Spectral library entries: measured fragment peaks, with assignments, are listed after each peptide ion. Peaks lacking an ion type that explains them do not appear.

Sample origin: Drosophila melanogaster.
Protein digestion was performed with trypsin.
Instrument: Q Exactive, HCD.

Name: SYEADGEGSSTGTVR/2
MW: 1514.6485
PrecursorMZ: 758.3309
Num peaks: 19
102.055 3 imm E
136.076 12 imm Y
173.129 18 int TV-28
175.120 16 y1
187.071 4 int AD
201.124 14 int TV
223.108 100 a2
244.093 3 int ADG
251.103 39 b2
380.147 13 b3
620.336 11 y6
707.360 11 y7
764.391 51 y8
893.427 10 y9
950.455 35 y10
1047.462 4 y11-18
1065.487 32 y11
1136.522 27 y12
1265.552 13 y13
Estimated probability: 0.99

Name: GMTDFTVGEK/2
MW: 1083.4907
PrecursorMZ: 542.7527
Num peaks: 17
102.055 19 imm E
104.053 19 imm M
120.081 59 imm F
129.102 100 y1-18
130.086 50 y1-17
147.113 80 y1
161.074 59 a2
189.069 28 b2
258.145 14 y2-18
333.176 46 y3
346.140 8 int TDF-18
364.150 9 int TDF
432.245 24 y4
533.291 26 y5
680.360 32 y6
795.387 24 y7
896.434 32 y8
Estimated probability: 0.99

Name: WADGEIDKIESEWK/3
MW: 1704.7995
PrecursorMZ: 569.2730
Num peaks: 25
102.055 11 imm E
129.102 40 y1-18
130.086 16 y1-17
147.113 20 y1
159.092 100 imm W
230.129 12 a2
244.091 5 int ADG
258.124 4 b2
302.098 11 int DGE
316.167 5 y2-17
333.192 28 y2
373.134 6 int ADGE
415.183 4 int DGEI
462.233 3 y3
549.265 11 y4
574.302 4 y9(2+)
660.298 4 y5-18
667.336 7 y11(2+)
678.309 13 y5
724.846 7 y12(2+)
760.366 6 y13(2+)
760.866 6 y13(2+) iso1
791.395 13 y6
919.489 6 y7
1034.517 10 y8
Estimated probability: 0.99